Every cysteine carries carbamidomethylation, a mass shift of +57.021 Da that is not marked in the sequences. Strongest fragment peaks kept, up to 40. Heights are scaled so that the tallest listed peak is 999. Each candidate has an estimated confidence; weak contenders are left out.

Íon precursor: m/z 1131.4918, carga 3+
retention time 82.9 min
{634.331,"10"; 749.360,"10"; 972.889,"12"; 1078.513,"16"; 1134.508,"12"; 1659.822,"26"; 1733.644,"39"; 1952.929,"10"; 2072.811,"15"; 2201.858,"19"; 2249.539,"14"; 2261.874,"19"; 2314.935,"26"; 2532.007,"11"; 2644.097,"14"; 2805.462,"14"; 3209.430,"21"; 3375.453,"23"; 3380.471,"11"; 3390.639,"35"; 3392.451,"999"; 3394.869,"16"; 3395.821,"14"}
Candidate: NNHYPHFEDDGDYEPIEEITDIDLSVCR - 60%
Ions assigned:
{634.331,"10" = y5; 749.360,"10" = y6; 972.889,"12" = unknown; 1078.513,"16" = y9; 1134.508,"12" = unknown; 1659.822,"26" = y14; 1733.644,"39" = b14; 1952.929,"10" = unknown; 2072.811,"15" = b17; 2201.858,"19" = b18; 2249.539,"14" = unknown; 2261.874,"19" = unknown; 2314.935,"26" = b19; 2532.007,"11" = unknown; 2644.097,"14" = b22; 2805.462,"14" = unknown; 3209.430,"21" = unknown; 3375.453,"23" = unknown; 3380.471,"11" = unknown; 3390.639,"35" = unknown; 3392.451,"999" = parent; 3394.869,"16" = unknown; 3395.821,"14" = unknown}

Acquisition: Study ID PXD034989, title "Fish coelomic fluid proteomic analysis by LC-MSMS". Digestion of the proteins employed trypsin. Spectra were acquired on timsTOF Pro.